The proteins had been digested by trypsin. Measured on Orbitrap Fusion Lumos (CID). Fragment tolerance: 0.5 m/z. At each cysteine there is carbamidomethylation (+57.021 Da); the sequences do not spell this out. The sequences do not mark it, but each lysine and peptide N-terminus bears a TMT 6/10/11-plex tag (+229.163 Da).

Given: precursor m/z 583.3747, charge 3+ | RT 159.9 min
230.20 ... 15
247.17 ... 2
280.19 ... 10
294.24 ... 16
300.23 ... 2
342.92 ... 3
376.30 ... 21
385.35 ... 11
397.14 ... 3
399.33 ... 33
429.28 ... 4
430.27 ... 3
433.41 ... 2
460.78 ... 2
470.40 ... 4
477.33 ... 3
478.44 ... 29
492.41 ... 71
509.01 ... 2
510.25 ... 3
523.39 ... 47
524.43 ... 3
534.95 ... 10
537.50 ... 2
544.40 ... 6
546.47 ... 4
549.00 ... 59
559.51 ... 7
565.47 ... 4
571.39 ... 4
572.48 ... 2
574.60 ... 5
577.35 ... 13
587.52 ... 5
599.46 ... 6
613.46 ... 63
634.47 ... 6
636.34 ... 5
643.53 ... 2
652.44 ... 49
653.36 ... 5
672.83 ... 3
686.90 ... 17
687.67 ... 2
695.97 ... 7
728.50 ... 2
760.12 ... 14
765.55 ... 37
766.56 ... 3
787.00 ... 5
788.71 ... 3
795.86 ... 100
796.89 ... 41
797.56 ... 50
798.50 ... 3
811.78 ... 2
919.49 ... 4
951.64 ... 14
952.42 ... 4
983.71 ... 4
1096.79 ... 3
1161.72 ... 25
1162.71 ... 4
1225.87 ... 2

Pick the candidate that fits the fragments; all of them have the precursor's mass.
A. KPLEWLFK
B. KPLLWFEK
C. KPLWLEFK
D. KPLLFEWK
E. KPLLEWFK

It's C: KPLWLEFK. Matching the b and y ions to the spectrum gives 13 for A, 12 for B, 18 for C, 9 for D and 12 for E.

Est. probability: 99%
Explained peaks: 492.41 = b4^2, 613.46 = b6^2, 549.00 = b5^2, 797.56 = b3, 652.44 = y3, 523.39 = y2, 765.55 = y4, 399.33 = b3^2, 1161.72 = y7, 376.30 = y1, 686.90 = b7^2, 294.24 = b1^2, 951.64 = y5, 577.35 = precursor-H2O^3, 559.51 = a1, 634.47 = y3-H2O, 587.52 = b1, 653.36 = y3 M+1, 1162.71 = y7 M+1, 983.71 = b4, 1096.79 = b5, 798.50 = b3 M+1, 766.56 = y4 M+1, 342.92 = b2^2, 524.43 = y2 M+1, 1225.87 = b6